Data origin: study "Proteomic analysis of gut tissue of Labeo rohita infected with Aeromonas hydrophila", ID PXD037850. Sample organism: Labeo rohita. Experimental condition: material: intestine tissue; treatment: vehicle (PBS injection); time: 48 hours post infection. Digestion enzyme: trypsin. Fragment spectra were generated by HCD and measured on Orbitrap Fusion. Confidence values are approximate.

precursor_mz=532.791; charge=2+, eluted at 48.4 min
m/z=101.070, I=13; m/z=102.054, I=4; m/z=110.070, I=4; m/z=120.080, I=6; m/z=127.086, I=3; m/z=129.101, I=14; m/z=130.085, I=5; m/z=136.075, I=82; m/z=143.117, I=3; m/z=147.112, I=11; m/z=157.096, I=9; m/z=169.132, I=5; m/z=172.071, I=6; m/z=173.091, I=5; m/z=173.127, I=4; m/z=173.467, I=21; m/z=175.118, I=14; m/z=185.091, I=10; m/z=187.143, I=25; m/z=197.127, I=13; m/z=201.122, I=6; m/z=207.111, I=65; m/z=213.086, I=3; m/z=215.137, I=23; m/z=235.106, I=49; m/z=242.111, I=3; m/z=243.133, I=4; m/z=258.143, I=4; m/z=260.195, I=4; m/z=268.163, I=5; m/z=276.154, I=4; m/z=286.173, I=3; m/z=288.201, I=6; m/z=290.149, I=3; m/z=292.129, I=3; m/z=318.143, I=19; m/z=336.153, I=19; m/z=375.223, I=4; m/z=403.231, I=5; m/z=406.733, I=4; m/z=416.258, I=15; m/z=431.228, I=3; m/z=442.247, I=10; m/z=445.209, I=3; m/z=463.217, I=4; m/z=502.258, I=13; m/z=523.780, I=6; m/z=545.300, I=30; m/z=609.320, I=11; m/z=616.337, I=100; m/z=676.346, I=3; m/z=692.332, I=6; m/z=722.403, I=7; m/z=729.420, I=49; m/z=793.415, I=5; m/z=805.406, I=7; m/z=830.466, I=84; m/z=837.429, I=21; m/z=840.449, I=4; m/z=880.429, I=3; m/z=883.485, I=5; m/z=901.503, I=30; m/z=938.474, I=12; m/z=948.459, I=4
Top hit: YATLAEQLR
Confidence in the match: almost certain
Theoretical neutral mass: 1063.5662 Da
Explained intensity: 75%
Protein: Fibrinogen alpha chain (H4Q32_005523, A0ABQ8N0W6)
Location: 122-130
Order taken from the database: none
Peak identities:
175.118: y1
288.201: y2
416.258: y3
545.300: y4
616.337: y5
729.420: y6
830.466: y7
901.503: y8
235.106: b2
336.153: b3
406.733: y7-H2O^2
883.485: y8-H2O
442.247: y8-H2O^2
318.143: b3-H2O
431.228: b4-H2O
502.258: b5-H2O
207.111: a2
523.780: prec-H2O^2
173.091: AT internal
187.143: TL-CO internal
197.127: TL-H2O internal
215.137: TL internal
268.163: ATL-H2O internal
286.173: ATL internal
101.070: imm. Q
102.054: imm. E
136.075: imm. Y